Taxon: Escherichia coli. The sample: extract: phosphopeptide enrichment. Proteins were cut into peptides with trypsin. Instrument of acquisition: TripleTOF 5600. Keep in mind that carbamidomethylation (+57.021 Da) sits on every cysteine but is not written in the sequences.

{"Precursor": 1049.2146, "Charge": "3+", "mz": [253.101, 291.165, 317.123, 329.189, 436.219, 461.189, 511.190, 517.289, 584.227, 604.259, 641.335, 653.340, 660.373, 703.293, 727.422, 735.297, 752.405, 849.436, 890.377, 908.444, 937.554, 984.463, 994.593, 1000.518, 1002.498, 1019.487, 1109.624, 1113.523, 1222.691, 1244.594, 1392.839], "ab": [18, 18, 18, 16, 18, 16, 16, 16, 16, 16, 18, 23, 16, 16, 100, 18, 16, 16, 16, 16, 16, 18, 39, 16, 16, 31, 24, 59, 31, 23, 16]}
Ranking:
1) NGQYDNTIILFTSDNGAVIDGPLPLNGAQK: about even, 60%
2) something else: about even, 40%
Ions assigned:
ion	m/z
y7	727.422
y12	1222.691
b9	1019.487
y3-NH3	329.189
y9	937.554